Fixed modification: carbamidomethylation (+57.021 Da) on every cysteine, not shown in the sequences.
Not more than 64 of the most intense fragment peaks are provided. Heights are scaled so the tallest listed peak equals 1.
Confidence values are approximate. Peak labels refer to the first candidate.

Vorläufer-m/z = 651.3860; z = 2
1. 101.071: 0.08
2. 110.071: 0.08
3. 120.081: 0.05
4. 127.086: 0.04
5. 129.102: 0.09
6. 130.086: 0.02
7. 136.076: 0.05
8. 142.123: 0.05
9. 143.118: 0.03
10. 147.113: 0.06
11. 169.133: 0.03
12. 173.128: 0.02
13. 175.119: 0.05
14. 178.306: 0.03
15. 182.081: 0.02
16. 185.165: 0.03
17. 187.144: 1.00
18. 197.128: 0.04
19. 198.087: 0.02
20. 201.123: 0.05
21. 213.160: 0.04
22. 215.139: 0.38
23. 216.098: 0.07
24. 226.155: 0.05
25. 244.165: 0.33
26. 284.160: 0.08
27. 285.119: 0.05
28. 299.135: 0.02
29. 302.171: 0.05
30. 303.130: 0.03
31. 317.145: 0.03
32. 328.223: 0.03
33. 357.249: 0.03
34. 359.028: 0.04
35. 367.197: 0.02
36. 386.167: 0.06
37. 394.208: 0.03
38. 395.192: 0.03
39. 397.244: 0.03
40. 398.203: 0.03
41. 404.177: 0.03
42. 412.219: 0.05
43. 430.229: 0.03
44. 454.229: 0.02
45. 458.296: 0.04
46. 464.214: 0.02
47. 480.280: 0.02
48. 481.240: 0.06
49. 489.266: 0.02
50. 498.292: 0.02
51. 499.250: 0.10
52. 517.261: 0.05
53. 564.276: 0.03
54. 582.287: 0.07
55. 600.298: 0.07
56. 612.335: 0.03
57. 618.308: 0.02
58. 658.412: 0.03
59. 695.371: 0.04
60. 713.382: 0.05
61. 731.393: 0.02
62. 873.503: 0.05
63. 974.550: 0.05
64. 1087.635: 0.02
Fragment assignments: 101.071: Imm-Q; 129.102: y1-18; 130.086: y1-17; 147.113: y1; 173.128: internal-SI-28; 187.144: a2; 197.128: b2-18; 198.087: internal-SQ-18; 201.123: internal-SI; 215.139: b2; 216.098: internal-SQ; 226.155: y2-18; 244.165: y2; 284.160: internal-ITS-18; 285.119: internal-SQS-18; 299.135: internal-TSQ-18; 302.171: internal-ITS; 303.130: internal-SQS; 317.145: internal-TSQ; 328.223: b3; 357.249: y3; 404.177: internal-TSQS; 430.229: internal-ITSQ; 458.296: y4; 498.292: b5-18; 658.412: y6; 713.382: b7-18; 731.393: b7; 873.503: y8; 974.550: y9; 1087.635: y10
Proposed sequence: TIITSQSITIPK (confidence 99%)
Mods: none; Formula: C58H104N14O19; Calculated monoisotopic mass: 1300.7602 Da; Intensity explained: 68%; Bond coverage: 9 of 11; Precursor neutral mass: 1300.757 Da

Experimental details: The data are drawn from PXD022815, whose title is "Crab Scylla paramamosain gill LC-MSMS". Sampled organism(s): Scylla paramamosain. Label-free proteomics of mud crab gills to study responses to low (5 ppt) and high (33 ppt) salinity compared with 25 ppt control, after 6 hours and 10 days of exposure. Three individuals per group were sampled. Cleaved with trypsin. The measurements used Orbitrap Fusion Lumos as the mass spectrometer and HCD for fragmentation.